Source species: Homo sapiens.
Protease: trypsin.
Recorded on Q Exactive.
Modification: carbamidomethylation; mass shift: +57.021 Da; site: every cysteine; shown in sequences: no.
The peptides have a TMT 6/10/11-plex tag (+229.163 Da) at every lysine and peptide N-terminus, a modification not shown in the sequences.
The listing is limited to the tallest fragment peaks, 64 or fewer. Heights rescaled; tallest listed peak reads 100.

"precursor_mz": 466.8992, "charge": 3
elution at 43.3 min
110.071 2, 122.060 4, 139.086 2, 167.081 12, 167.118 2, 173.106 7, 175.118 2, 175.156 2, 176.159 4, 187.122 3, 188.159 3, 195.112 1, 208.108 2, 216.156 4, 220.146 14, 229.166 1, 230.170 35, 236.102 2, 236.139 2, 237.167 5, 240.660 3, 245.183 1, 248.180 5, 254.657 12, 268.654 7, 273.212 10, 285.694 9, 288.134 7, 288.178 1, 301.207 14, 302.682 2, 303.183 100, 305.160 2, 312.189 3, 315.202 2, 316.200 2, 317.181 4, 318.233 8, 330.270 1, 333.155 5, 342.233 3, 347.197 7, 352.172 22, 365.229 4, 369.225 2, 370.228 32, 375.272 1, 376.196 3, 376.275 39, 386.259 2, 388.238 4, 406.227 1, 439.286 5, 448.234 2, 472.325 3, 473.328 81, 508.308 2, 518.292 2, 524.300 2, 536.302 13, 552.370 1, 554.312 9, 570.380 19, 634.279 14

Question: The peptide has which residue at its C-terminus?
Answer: K, lysine.

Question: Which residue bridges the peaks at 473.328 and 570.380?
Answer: gap=97.052; residue=proline (P); residue mass=97.053

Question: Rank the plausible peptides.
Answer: AS[+79.9663]PS[+79.9663]PPPK (confidence 99%)

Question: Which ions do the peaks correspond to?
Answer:
376.275  y1
473.328  y2
237.167  y2++
570.380  y3
285.694  y3++
301.207  b1
552.370  y3-H2O
370.228  b2-H3PO4
634.279  b4-H3PO4
273.212  a1
230.170  whole tag

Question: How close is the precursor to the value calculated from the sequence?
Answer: A theoretical m/z of 466.8994 puts the error at -0.4 ppm.